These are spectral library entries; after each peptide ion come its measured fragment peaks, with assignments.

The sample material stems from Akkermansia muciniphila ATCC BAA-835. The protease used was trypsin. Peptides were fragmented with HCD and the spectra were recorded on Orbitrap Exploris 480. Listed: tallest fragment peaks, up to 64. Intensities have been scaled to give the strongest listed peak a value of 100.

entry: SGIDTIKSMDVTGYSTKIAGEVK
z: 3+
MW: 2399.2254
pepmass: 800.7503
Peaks
m/z:104.05; int:16; annotation:M immonium / m/z:129.10; int:100; annotation:y1-H2O / m/z:130.09; int:23; annotation:y1-NH3 / m/z:136.08; int:73; annotation:Y immonium / m/z:147.11; int:55; annotation:y1 / m/z:160.08; int:14 / m/z:173.13; int:19 / m/z:230.15; int:9; annotation:a3
m/z:237.12; int:10 / m/z:246.18; int:62; annotation:y2 / m/z:258.14; int:15; annotation:b3 / m/z:373.17; int:24; annotation:b4 / m/z:432.25; int:14; annotation:y4 / m/z:456.21; int:23; annotation:b5-H2O / m/z:466.77; int:18; annotation:y9 2+ / m/z:474.22; int:31; annotation:b5
m/z:503.28; int:31; annotation:y5 / m/z:524.75; int:13; annotation:b10 2+ / m/z:542.79; int:10 / m/z:548.31; int:13; annotation:y10 2+ / m/z:559.31; int:9; annotation:a6 / m/z:561.27; int:15 / m/z:569.29; int:22; annotation:b6-H2O / m/z:576.82; int:24; annotation:y11 2+
m/z:587.30; int:15; annotation:b6 / m/z:616.37; int:36; annotation:y6 / m/z:624.81; int:9; annotation:b12 2+ / m/z:627.34; int:27; annotation:y12 2+ / m/z:644.32; int:11; annotation:b13-H2O 2+ / m/z:676.87; int:16; annotation:y13 2+ / m/z:687.37; int:10 / m/z:688.34; int:8
m/z:715.04; int:10; annotation:y20 3+ / m/z:715.38; int:20; annotation:y20 3+ isotope / m/z:744.47; int:22; annotation:y7 / m/z:759.41; int:10 / m/z:786.43; int:9 / m/z:794.75; int:26; annotation:p-H2O 3+ / m/z:843.43; int:37; annotation:y16 2+ / m/z:845.51; int:27; annotation:y8
m/z:860.51; int:12 / m/z:907.47; int:66; annotation:y17 2+ / m/z:927.50; int:12 / m/z:932.54; int:55; annotation:y9 / m/z:949.48; int:11; annotation:b18 2+ / m/z:964.01; int:22; annotation:y18 2+ / m/z:973.61; int:10 / m/z:1008.50; int:9
m/z:1014.53; int:19; annotation:y19 2+ / m/z:1048.50; int:48; annotation:b10 / m/z:1069.54; int:10 / m/z:1072.06; int:25; annotation:y20 2+ / m/z:1073.04; int:14 / m/z:1078.04; int:19; annotation:b21 2+ / m/z:1084.58; int:25 / m/z:1095.60; int:19; annotation:y10
m/z:1096.59; int:9 / m/z:1102.65; int:12 / m/z:1147.57; int:21; annotation:b11 / m/z:1152.62; int:43; annotation:y11 / m/z:1248.62; int:9; annotation:b12 / m/z:1253.68; int:27; annotation:y12 / m/z:1305.63; int:17; annotation:b13 / m/z:1468.72; int:9
Probability correct: 99%

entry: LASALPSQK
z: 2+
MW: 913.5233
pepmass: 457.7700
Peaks
m/z:113.07; int:1 / m/z:129.10; int:2; annotation:y1-H2O / m/z:141.10; int:4 / m/z:143.12; int:3 / m/z:147.11; int:1; annotation:y1 / m/z:153.10; int:4 / m/z:157.13; int:6; annotation:a2 / m/z:159.08; int:5
m/z:169.10; int:8 / m/z:171.11; int:21 / m/z:175.12; int:3 / m/z:181.10; int:4 / m/z:185.13; int:4; annotation:b2 / m/z:210.12; int:1 / m/z:226.16; int:5 / m/z:227.14; int:3
m/z:228.14; int:2 / m/z:238.12; int:1 / m/z:244.17; int:2; annotation:a3 / m/z:252.13; int:6 / m/z:254.15; int:2; annotation:b3-H2O / m/z:268.17; int:2 / m/z:270.15; int:1 / m/z:272.16; int:10; annotation:b3
m/z:276.17; int:1 / m/z:322.69; int:64 / m/z:323.20; int:1 / m/z:335.70; int:1 / m/z:351.20; int:1 / m/z:355.20; int:2 / m/z:360.19; int:1 / m/z:362.20; int:2; annotation:y3
m/z:364.21; int:35 / m/z:369.21; int:1 / m/z:373.21; int:7 / m/z:377.21; int:13 / m/z:392.72; int:31; annotation:y8-NH3 2+ / m/z:440.25; int:1 / m/z:449.26; int:9; annotation:p-NH3 2+ / m/z:452.25; int:2
m/z:476.20; int:1 / m/z:476.28; int:32 / m/z:501.27; int:2 / m/z:516.77; int:1 / m/z:547.21; int:1 / m/z:547.32; int:38 / m/z:547.43; int:1 / m/z:557.30; int:2
m/z:572.34; int:1; annotation:y5 / m/z:626.36; int:1; annotation:y6-NH3 / m/z:627.35; int:3 / m/z:632.37; int:2 / m/z:642.36; int:2 / m/z:643.38; int:1; annotation:y6 / m/z:644.37; int:100 / m/z:701.39; int:2
m/z:730.41; int:8; annotation:y7 / m/z:731.43; int:4 / m/z:745.42; int:7 / m/z:758.41; int:2 / m/z:784.43; int:8; annotation:y8-NH3 / m/z:801.45; int:3; annotation:y8 / m/z:802.44; int:38 / m/z:808.44; int:1
Probability correct: 99%

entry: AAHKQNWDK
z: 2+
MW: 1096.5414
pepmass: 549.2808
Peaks
m/z:110.07; int:15; annotation:H immonium / m/z:115.09; int:4; annotation:a2 / m/z:129.10; int:26; annotation:y1-H2O / m/z:130.07; int:3 / m/z:130.09; int:5; annotation:y1-NH3 / m/z:143.08; int:3; annotation:b2 / m/z:147.11; int:12; annotation:y1 / m/z:152.06; int:100
m/z:175.12; int:21 / m/z:186.09; int:3 / m/z:226.12; int:3 / m/z:248.16; int:5 / m/z:262.14; int:10; annotation:y2 / m/z:266.16; int:5 / m/z:280.14; int:10; annotation:b3 / m/z:288.20; int:5
m/z:328.13; int:13 / m/z:349.21; int:7 / m/z:361.22; int:4 / m/z:375.64; int:4 / m/z:383.92; int:6 / m/z:385.21; int:3 / m/z:404.72; int:3 / m/z:405.19; int:3
m/z:408.24; int:3; annotation:b4 / m/z:416.26; int:6 / m/z:450.26; int:4 / m/z:465.17; int:3 / m/z:476.22; int:5; annotation:b8 2+ / m/z:478.24; int:36; annotation:y7 2+ / m/z:497.95; int:4 / m/z:505.27; int:9
m/z:513.31; int:3 / m/z:513.76; int:7; annotation:y8 2+ / m/z:514.25; int:3 / m/z:531.32; int:7 / m/z:531.76; int:4 / m/z:532.25; int:5 / m/z:540.27; int:5 / m/z:540.75; int:7
m/z:562.26; int:3; annotation:y4 / m/z:593.24; int:3 / m/z:594.22; int:15 / m/z:601.34; int:18 / m/z:616.31; int:4 / m/z:633.33; int:3 / m/z:636.24; int:15 / m/z:650.34; int:3; annotation:b6
m/z:654.26; int:13 / m/z:672.31; int:5; annotation:y5-H2O / m/z:673.30; int:5; annotation:y5-NH3 / m/z:690.33; int:9; annotation:y5 / m/z:730.34; int:3 / m/z:734.21; int:3 / m/z:756.45; int:4 / m/z:809.37; int:5
m/z:810.35; int:3 / m/z:818.42; int:17; annotation:y6 / m/z:827.37; int:3 / m/z:832.19; int:8 / m/z:844.40; int:3 / m/z:870.49; int:2 / m/z:951.44; int:4; annotation:b8 / m/z:955.48; int:3; annotation:y7
Probability correct: 99%

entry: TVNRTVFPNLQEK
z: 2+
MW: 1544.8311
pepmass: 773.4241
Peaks
m/z:101.07; int:10; annotation:Q immonium / m/z:110.07; int:9 / m/z:129.10; int:37; annotation:y1-H2O / m/z:130.09; int:9; annotation:y1-NH3 / m/z:147.11; int:18; annotation:y1 / m/z:173.13; int:11; annotation:a2 / m/z:175.12; int:8 / m/z:201.12; int:7; annotation:b2
m/z:212.10; int:10; annotation:internal PN / m/z:240.14; int:7 / m/z:258.11; int:5; annotation:internal QE / m/z:258.15; int:20; annotation:y2-H2O / m/z:266.13; int:8 / m/z:276.16; int:24; annotation:y2 / m/z:304.16; int:38 / m/z:325.19; int:6; annotation:internal PNL
m/z:371.17; int:29 / m/z:386.20; int:12; annotation:y3-H2O / m/z:387.19; int:16; annotation:y3-NH3 / m/z:403.20; int:5 / m/z:404.21; int:15; annotation:y3 / m/z:442.21; int:6 / m/z:453.25; int:9; annotation:internal PNLQ / m/z:471.27; int:7; annotation:b4
m/z:512.26; int:21 / m/z:515.28; int:12; annotation:b9 2+ / m/z:517.30; int:12; annotation:y4 / m/z:529.24; int:13 / m/z:540.26; int:38 / m/z:557.28; int:10 / m/z:571.82; int:12; annotation:b10 2+ / m/z:582.29; int:6; annotation:internal PNLQE
m/z:627.34; int:6 / m/z:631.35; int:4; annotation:y5 / m/z:643.39; int:6; annotation:a6 / m/z:651.29; int:5 / m/z:668.32; int:39 / m/z:671.38; int:25; annotation:b6 / m/z:673.37; int:6; annotation:y11 2+ / m/z:700.37; int:5; annotation:b12 2+
m/z:711.37; int:7; annotation:y6-NH3 / m/z:728.39; int:48; annotation:y6 / m/z:739.90; int:17 / m/z:751.41; int:13 / m/z:755.35; int:13 / m/z:756.33; int:12 / m/z:764.41; int:19; annotation:p-H2O 2+ / m/z:764.91; int:35; annotation:p-NH3 2+
m/z:790.46; int:14; annotation:a7 / m/z:818.45; int:100; annotation:b7 / m/z:875.46; int:17; annotation:y7 / m/z:1029.55; int:38; annotation:b9 / m/z:1043.56; int:9 / m/z:1075.57; int:6; annotation:y9 / m/z:1102.57; int:9 / m/z:1114.64; int:24; annotation:a10
m/z:1142.63; int:41; annotation:b10 / m/z:1241.59; int:5 / m/z:1242.68; int:9 / m/z:1270.69; int:34; annotation:b11 / m/z:1294.60; int:8 / m/z:1399.74; int:20; annotation:b12 / m/z:1400.72; int:10 / m/z:1417.75; int:5
Probability correct: 99%